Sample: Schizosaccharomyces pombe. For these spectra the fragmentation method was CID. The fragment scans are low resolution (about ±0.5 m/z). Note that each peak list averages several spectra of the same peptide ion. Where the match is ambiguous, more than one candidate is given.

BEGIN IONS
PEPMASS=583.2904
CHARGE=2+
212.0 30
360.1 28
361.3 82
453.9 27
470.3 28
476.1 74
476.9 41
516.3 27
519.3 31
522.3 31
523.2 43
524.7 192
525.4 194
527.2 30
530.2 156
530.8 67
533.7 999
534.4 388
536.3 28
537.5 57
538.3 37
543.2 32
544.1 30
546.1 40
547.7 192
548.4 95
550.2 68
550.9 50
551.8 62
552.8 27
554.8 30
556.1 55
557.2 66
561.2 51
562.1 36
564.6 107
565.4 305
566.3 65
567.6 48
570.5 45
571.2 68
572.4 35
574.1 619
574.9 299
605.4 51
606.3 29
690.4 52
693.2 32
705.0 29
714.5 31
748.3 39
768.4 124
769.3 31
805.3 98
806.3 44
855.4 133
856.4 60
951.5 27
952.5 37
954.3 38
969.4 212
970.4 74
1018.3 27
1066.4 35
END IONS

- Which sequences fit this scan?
  VPNSYEDTLK - firm, 99%

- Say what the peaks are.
    361.3 y3
  524.7 y9-H2O^2
  533.7 y9^2
  543.2 b5-H2O
  561.2 b5
  574.1 prec-H2O^2
  605.4 y5
  690.4 b6
  768.4 y6
  769.3 y6 isotope
  805.3 b7
  806.3 b7 isotope
  855.4 y7
  856.4 y7 isotope
  951.5 y8-H2O
  952.5 y8-NH3
  969.4 y8
  970.4 y8 isotope
  1066.4 y9

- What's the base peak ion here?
  For m/z 533.7, the assignment is y9^2: the last 9 residues (PNSYEDTLK), charge 2+.

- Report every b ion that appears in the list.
  b5, b6 and b7.